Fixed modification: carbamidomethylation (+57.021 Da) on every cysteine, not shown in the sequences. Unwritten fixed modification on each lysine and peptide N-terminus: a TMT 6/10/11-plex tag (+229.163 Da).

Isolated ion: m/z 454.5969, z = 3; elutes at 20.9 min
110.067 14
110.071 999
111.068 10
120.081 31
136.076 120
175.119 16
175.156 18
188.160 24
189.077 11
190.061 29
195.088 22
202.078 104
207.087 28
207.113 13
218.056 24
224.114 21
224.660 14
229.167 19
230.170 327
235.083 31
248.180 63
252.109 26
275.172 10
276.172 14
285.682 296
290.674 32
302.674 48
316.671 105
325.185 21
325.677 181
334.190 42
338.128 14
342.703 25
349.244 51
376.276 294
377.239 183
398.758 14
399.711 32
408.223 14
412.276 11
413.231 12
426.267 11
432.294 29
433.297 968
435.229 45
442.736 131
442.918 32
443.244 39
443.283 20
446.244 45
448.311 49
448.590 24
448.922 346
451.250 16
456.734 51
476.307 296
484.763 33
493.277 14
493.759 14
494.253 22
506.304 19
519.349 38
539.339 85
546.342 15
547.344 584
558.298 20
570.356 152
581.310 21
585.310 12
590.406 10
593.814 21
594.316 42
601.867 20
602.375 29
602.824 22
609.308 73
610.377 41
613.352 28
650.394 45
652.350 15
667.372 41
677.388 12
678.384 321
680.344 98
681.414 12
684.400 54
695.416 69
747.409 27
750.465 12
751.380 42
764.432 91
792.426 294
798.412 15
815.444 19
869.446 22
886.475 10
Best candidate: FVAMNHGK, confident
Calculated monoisotopic mass: 1360.7691 Da
Error: -0.2 ppm
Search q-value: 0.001
Fragment annotation:
mz,ion
110.071,Imm-H
433.297,y2
547.344,b3
448.922,p-17^3
230.170,intact tag
678.384,b4
285.682,y3^2
476.307,b2
792.426,b5
376.276,y1
377.239,b1
570.356,y3
764.432,a5
684.400,y4
349.244,a1
456.734,b6-17^2
448.311,a2
650.394,a4
435.229,y6-17^2
334.190,y4-17^2
667.372,y4-17
519.349,a3
484.763,y7-17^2
399.711,y5-17^2
120.081,Imm-F
252.109,internal-NH
342.703,y4^2
448.590,p-18^3
195.088,internal-HG
869.446,y6-17
224.114,internal-NH-28
815.444,y5
798.412,y5-17
493.759,b7^2
408.223,y5^2
493.277,y7^2
886.475,y6

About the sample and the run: The sample was taken from Chryseobacterium sp. P567. Sample conditions: strain: WX1; material: cells; time: 24 h; medium: doxycycline degradation medium. The peptides result from digestion with trypsin. Instrument used: Orbitrap Exploris 480. Fragmentation used: HCD.